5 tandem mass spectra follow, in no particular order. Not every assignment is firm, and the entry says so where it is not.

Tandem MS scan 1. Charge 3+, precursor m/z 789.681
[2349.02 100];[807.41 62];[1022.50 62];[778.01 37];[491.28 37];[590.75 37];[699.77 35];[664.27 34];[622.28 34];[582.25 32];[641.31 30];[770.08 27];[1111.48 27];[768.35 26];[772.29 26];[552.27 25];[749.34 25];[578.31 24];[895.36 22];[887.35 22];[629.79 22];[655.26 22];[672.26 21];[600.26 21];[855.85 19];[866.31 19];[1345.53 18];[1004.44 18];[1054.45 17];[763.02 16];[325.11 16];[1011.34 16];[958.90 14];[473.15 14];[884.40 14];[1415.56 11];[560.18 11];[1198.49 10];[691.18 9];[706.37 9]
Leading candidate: APN(deam)TPASGANGDGSM(ox)SQTQSGSTVK 40% or APNTPASGAN(deam)GDGSM(ox)SQTQSGSTVK 35%
Same sequence; the site is what is uncertain.
Fragment annotation under the best match:
[2349.02 100] [?];[807.41 62] [y8];[1022.50 62] [y10];[778.01 37] [?];[491.28 37] [y5];[590.75 37] [?];[699.77 35] [?];[664.27 34] [?];[622.28 34] [b7-18];[582.25 32] [?];[641.31 30] [?];[770.08 27] [?];[1111.48 27] [b13];[768.35 26] [b9];[772.29 26] [?];[552.27 25] [?];[749.34 25] [?];[578.31 24] [y6];[895.36 22] [?];[887.35 22] [?];[629.79 22] [?];[655.26 22] [?];[672.26 21] [?];[600.26 21] [?];[855.85 19] [y18-17(2+)];[866.31 19] [?];[1345.53 18] [b15];[1004.44 18] [?];[1054.45 17] [b12];[763.02 16] [?];[325.11 16] [?];[1011.34 16] [?];[958.90 14] [?];[473.15 14] [?];[884.40 14] [?];[1415.56 11] [b16-17];[560.18 11] [?];[1198.49 10] [b14];[691.18 9] [?];[706.37 9] [y7]

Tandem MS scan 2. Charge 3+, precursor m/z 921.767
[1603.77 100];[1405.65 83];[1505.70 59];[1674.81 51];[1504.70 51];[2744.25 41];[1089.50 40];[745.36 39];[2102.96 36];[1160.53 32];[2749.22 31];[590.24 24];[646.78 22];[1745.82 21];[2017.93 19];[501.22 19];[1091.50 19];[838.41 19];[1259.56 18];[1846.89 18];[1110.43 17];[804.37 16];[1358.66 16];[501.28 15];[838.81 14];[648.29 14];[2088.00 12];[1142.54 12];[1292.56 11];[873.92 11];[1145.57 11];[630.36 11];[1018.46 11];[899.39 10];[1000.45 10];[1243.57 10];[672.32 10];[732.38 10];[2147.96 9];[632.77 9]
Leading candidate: NMITGAAQM(diox)DGGILVVAATDGPM(ox)PQTR 25% or NM(diox)ITGAAQMDGGILVVAATDGPM(ox)PQTR 15%
Same sequence; the site is what is uncertain.
Fragment annotation under the best match:
[1603.77 100] [b16];[1405.65 83] [b14];[1505.70 59] [b15 isotope];[1674.81 51] [b17];[1504.70 51] [b15];[2744.25 41] [?];[1089.50 40] [y10];[745.36 39] [y6];[2102.96 36] [?];[1160.53 32] [y11];[2749.22 31] [?];[590.24 24] [?];[646.78 22] [?];[1745.82 21] [b18];[2017.93 19] [?];[501.22 19] [y9-17(2+)];[1091.50 19] [?];[838.41 19] [?];[1259.56 18] [?];[1846.89 18] [b19];[1110.43 17] [?];[804.37 16] [?];[1358.66 16] [y13];[501.28 15] [y4];[838.81 14] [?];[648.29 14] [?];[2088.00 12] [y20-17];[1142.54 12] [y11-18];[1292.56 11] [b13];[873.92 11] [?];[1145.57 11] [?];[630.36 11] [?];[1018.46 11] [y9];[899.39 10] [y8-18];[1000.45 10] [y9-18];[1243.57 10] [?];[672.32 10] [?];[732.38 10] [?];[2147.96 9] [?];[632.77 9] [?]

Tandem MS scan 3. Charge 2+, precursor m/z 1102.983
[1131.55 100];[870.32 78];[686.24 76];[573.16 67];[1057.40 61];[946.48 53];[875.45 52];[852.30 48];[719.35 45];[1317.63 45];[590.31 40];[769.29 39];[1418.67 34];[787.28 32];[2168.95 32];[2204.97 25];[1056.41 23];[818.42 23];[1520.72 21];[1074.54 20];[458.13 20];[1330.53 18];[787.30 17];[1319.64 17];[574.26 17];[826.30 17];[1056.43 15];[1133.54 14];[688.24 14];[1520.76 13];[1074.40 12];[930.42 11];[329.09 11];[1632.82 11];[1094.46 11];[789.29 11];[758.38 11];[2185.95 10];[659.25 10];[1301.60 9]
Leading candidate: C(pyrocam)GGAEDITTWGQAGVEGSLADK 70%
Fragment annotation:
[1131.55 100] [y12];[870.32 78] [b9-18];[686.24 76] [b7];[573.16 67] [b6];[1057.40 61] [?];[946.48 53] [y10];[875.45 52] [y9];[852.30 48] [?];[719.35 45] [y7];[1317.63 45] [y13];[590.31 40] [y6];[769.29 39] [b8-18];[1418.67 34] [y14];[787.28 32] [?];[2168.95 32] [?];[2204.97 25] [prec];[1056.41 23] [b10-18];[818.42 23] [y8];[1520.72 21] [?];[1074.54 20] [y11];[458.13 20] [b5];[1330.53 18] [b13];[787.30 17] [b8];[1319.64 17] [?];[574.26 17] [?];[826.30 17] [?];[1056.43 15] [?];[1133.54 14] [?];[688.24 14] [?];[1520.76 13] [?];[1074.40 12] [b10];[930.42 11] [y18-17(2+)];[329.09 11] [b4];[1632.82 11] [y16];[1094.46 11] [prec-17(2+)];[789.29 11] [?];[758.38 11] [?];[2185.95 10] [?];[659.25 10] [?];[1301.60 9] [?]

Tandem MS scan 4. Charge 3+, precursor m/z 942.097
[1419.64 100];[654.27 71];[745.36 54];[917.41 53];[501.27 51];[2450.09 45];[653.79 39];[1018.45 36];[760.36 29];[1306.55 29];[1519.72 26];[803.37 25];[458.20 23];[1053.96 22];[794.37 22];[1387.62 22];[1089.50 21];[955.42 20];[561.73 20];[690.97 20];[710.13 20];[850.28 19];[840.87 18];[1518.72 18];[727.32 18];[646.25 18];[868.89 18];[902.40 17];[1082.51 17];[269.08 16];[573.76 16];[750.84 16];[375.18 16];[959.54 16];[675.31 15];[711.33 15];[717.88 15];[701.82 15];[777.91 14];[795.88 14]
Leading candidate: NMITGAAQM(diox)DGAILVC(cam)GATDGPM(ox)PQTR 20% or NM(diox)ITGAAQMDGAILVC(cam)GATDGPM(ox)PQTR 15%
Same sequence; the site is what is uncertain.
Fragment annotation under the best match:
[1419.64 100] [b14];[654.27 71] [?];[745.36 54] [y6];[917.41 53] [y8];[501.27 51] [y4];[2450.09 45] [?];[653.79 39] [y12(2+)];[1018.45 36] [y9];[760.36 29] [?];[1306.55 29] [y12];[1519.72 26] [b15 isotope];[803.37 25] [?];[458.20 23] [?];[1053.96 22] [?];[794.37 22] [?];[1387.62 22] [y13-18];[1089.50 21] [y10];[955.42 20] [?];[561.73 20] [?];[690.97 20] [?];[710.13 20] [?];[850.28 19] [?];[840.87 18] [?];[1518.72 18] [b15];[727.32 18] [?];[646.25 18] [?];[868.89 18] [?];[902.40 17] [?];[1082.51 17] [y11-64];[269.08 16] [?];[573.76 16] [y11(2+)];[750.84 16] [y14-18(2+)];[375.18 16] [?];[959.54 16] [?];[675.31 15] [?];[711.33 15] [?];[717.88 15] [?];[701.82 15] [?];[777.91 14] [?];[795.88 14] [?]

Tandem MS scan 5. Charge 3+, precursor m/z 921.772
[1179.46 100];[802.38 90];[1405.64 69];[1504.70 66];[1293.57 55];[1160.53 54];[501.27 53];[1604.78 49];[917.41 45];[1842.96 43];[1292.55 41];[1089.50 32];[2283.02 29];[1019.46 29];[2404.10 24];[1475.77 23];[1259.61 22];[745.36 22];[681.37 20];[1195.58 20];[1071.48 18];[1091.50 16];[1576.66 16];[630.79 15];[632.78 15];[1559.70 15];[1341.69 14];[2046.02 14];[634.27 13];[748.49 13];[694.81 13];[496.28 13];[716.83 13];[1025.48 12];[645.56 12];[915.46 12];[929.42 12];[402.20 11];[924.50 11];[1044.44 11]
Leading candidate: NMITGAAQM(diox)DGGILVVAATDGPM(ox)PQTR 25% or NM(diox)ITGAAQMDGGILVVAATDGPM(ox)PQTR 10%
Same sequence; the site is what is uncertain.
Fragment annotation under the best match:
[1179.46 100] [b12];[802.38 90] [y7];[1405.64 69] [b14];[1504.70 66] [b15];[1293.57 55] [?];[1160.53 54] [y11];[501.27 53] [y4];[1604.78 49] [?];[917.41 45] [y8];[1842.96 43] [?];[1292.55 41] [b13];[1089.50 32] [y10];[2283.02 29] [?];[1019.46 29] [?];[2404.10 24] [?];[1475.77 23] [?];[1259.61 22] [y12];[745.36 22] [y6];[681.37 20] [?];[1195.58 20] [?];[1071.48 18] [y10-18];[1091.50 16] [?];[1576.66 16] [?];[630.79 15] [?];[632.78 15] [?];[1559.70 15] [?];[1341.69 14] [?];[2046.02 14] [?];[634.27 13] [?];[748.49 13] [?];[694.81 13] [?];[496.28 13] [?];[716.83 13] [?];[1025.48 12] [?];[645.56 12] [?];[915.46 12] [?];[929.42 12] [?];[402.20 11] [?];[924.50 11] [?];[1044.44 11] [?]

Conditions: Proteins were proteolysed with trypsin. Spectra from timsTOF Pro.